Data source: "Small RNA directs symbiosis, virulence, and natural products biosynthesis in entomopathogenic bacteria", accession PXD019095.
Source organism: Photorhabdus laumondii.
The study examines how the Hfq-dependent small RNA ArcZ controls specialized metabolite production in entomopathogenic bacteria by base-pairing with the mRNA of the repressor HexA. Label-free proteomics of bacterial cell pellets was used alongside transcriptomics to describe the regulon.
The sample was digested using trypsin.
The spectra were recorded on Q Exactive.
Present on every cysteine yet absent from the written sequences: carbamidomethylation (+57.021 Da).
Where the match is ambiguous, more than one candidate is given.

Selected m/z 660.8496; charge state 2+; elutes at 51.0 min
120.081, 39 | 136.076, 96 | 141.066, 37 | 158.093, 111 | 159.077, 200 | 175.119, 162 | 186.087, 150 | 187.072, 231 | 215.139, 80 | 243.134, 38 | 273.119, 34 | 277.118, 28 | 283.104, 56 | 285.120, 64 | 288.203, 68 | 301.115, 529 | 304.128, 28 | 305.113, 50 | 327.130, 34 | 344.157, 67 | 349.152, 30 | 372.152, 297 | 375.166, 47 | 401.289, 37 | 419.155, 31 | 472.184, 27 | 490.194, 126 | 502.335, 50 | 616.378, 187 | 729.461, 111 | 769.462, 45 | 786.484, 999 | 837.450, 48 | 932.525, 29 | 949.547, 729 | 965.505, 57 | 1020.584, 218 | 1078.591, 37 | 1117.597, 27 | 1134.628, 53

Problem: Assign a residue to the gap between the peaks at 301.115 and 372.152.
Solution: Peak-to-peak difference 71.037; matches alanine (A), residue mass 71.037.

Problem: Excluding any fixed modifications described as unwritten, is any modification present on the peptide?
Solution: No modifications to list.

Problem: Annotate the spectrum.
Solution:
| m/z | ion |
|---|---|
| 175.119 | y1 +R |
| 288.203 | y2 +L |
| 401.289 | y3 +L |
| 502.335 | y4 +T |
| 616.378 | y5 +N |
| 729.461 | y6 +L |
| 786.484 | y7 +G |
| 949.547 | y8 +Y |
| 1020.584 | y9 +A |
| 1134.628 | y10 +N |
| 187.072 | b2 +DA |
| 301.115 | b3 +N |
| 372.152 | b4 +A |
| 158.093 | y1-17 |
| 769.462 | y7-17 |
| 932.525 | y8-17 |
| 1117.597 | y10-17 |
| 283.104 | b3-18 |
| 159.077 | a2 |
| 273.119 | a3 |
| 344.157 | a4 |
| 186.087 | AN internal |
| 215.139 | TL internal |
| 349.152 | NAY internal |
| 136.076 | Y immonium |

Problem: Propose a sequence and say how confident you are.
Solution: {"DANAYGLNTLLR": 0.99}

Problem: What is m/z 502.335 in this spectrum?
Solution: For m/z 502.335, the assignment is y4: the last 4 residues (TLLR), charge 1+.

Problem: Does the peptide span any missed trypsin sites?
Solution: No, none.

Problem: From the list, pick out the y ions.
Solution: y1, y2, y3, y4, y5, y6, y7, y8, y9 and y10.

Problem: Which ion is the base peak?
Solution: The identity of the m/z 786.484 peak is y7: the last 7 residues (GLNTLLR), charge 1+.